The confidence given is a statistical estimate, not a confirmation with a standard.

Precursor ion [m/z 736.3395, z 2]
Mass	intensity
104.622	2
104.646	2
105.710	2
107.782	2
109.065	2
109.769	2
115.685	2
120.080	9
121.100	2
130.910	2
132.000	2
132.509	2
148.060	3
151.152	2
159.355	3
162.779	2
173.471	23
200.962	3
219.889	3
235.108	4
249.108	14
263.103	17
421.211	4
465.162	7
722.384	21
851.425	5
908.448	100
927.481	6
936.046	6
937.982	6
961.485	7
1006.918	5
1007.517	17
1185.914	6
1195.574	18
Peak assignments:
y1: 148.060
y2: 249.108
y6: 722.384
y7: 851.425
y8: 908.448
y9: 1007.517
b2: 263.103
b4: 465.162
a2: 235.108
F immonium: 120.080
Possible peptides: {"FDSDVGEFRAVTE": "99%"}
PTMs: none
Formula: C64H94N16O24
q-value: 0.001
Stretches of unproven order: F1-D2, S3-D4, F8-V11

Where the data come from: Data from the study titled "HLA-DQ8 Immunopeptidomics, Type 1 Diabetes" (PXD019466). The sample under study is from Homo sapiens. Conditions of this sample: material: B lymphoblastoid cells (EBV-transformed), HLA-DQ8 immunopurified peptides; extract: anti-HLA-DQ immunoaffinity, acid elution. The peptides under study were measured in the absence of a protease digestion step. Measured on Orbitrap Fusion.